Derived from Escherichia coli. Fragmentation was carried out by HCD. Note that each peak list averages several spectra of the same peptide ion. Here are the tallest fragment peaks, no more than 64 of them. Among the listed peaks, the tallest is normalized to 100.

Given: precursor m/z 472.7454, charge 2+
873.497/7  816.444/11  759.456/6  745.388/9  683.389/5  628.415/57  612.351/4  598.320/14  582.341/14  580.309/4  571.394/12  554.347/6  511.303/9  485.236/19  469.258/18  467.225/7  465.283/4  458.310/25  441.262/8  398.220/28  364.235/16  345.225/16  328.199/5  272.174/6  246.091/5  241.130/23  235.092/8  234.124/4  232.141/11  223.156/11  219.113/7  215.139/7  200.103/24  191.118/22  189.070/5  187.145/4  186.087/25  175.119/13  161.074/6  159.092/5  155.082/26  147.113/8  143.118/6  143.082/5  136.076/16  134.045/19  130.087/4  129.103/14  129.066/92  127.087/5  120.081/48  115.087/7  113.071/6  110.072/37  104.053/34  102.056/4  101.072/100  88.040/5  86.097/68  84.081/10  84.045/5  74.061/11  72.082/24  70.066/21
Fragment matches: {"74.061": "immonium T", "86.097": "immonium L/I", "88.040": "immonium D", "101.072": "a2", "110.072": "immonium H", "115.087": "internal-AA-CO", "120.081": "immonium F", "129.066": "b2", "134.045": "y1", "143.082": "internal-AA", "187.145": "internal-LT-CO", "191.118": "internal-AF-CO", "200.103": "b3", "215.139": "internal-LT", "219.113": "internal-AF", "235.092": "y2", "364.235": "internal-LHL", "398.220": "internal-FLH", "465.283": "internal-LHLT", "467.225": "y4-H2O", "469.258": "internal-AFLH", "485.236": "y4", "511.303": "internal-FLHL", "580.309": "y5-H2O", "598.320": "y5", "745.388": "y6"}
Peptide matches: {"GAAFLHLTD": "firm"}
Formula: C43H65N11O13
Calculated mass: 943.4763 Da
Bonds covered: 6 of 8
From protein: N-acetyl-D-glucosamine kinase (nagK, P75959)
Taxon: Escherichia coli